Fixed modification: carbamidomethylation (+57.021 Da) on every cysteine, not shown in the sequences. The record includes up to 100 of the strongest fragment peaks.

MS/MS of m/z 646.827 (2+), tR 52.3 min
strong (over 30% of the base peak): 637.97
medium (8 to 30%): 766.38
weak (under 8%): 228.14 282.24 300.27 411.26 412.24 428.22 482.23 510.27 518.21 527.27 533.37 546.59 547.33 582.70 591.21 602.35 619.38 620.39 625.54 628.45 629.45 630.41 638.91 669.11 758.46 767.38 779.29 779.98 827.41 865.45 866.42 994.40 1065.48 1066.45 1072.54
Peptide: QVAEVFTGQEGK, probability 99%
PTMs: none
Chemical formula: C56H89N15O20
Calculated mass: 1291.6408 Da
Explained intensity: 77%
Bond coverage: 6 of 11
Residues the ladder does not order: Q1-V2, G8-K12
Marked peaks:
228.14 → b2
411.26 → b4-NH3
412.24 → b4-NH3 isotope
428.22 → b4
510.27 → b5-NH3
518.21 → y5
527.27 → b5
619.38 → y6
620.39 → y6 isotope
637.97 → precursor-H2O++
766.38 → y7
767.38 → y7 isotope
865.45 → y8
866.42 → y8 isotope
994.40 → y9
1065.48 → y10
1066.45 → y10 isotope

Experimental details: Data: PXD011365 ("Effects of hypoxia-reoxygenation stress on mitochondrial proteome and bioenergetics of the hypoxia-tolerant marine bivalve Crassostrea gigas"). Sample source (organism): Magallana gigas. Conditions of this sample: material: gill mitochondria; extract: phosphoprotein-enriched mitochondrial proteins. Proteins were proteolysed with trypsin. Ion dissociation was performed by CID. Expect fragment mass errors of up to 0.5 m/z.